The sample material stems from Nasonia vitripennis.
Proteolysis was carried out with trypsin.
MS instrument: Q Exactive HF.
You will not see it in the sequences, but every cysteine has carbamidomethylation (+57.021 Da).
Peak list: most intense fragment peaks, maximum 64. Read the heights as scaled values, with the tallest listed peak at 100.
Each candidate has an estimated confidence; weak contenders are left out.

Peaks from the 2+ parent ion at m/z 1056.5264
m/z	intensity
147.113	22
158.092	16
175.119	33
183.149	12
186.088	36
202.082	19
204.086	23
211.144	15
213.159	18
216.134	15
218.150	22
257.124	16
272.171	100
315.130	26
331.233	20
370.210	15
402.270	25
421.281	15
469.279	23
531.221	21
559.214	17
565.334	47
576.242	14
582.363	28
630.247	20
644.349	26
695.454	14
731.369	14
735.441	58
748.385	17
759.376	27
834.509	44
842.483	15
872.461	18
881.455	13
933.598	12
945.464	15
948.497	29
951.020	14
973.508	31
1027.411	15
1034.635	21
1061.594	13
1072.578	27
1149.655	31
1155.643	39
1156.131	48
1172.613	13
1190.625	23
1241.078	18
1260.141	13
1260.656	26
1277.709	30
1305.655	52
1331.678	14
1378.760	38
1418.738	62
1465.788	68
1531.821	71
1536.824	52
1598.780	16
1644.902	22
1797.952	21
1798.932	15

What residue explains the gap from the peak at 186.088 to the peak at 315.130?
A gap of 129.042 fits glutamate (E), residue mass 129.043.

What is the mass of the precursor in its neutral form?
It comes to 2111.038 Da, via (m/z − 1.00728) × 2.

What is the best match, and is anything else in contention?
NAEGGFASTQDTVVGLYALAK [probable, 90%]

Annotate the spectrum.
147.113 (y1) | 158.092 (a2) | 186.088 (b2) | 218.150 (y2) | 315.130 (b3) | 331.233 (y3) | 402.270 (y4) | 559.214 (b6-NH3) | 565.334 (y5) | 576.242 (b6) | 630.247 (b7-NH3) | 735.441 (y7) | 834.509 (y8) | 1034.635 (y10) | 1149.655 (y11) | 1277.709 (y12) | 1378.760 (y13) | 1465.788 (y14) | 1536.824 (y15) | 1797.952 (y18)

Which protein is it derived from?
CD109 antigen (A0A7M7PZT5), residues 1214 to 1234 (shared; other genes: 5).

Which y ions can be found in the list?
y1, y2, y3, y4, y5, y7, y8, y10, y11, y12, y13, y14, y15 and y18.

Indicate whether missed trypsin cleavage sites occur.
Count: 0.

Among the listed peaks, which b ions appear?
b2, b3 and b6.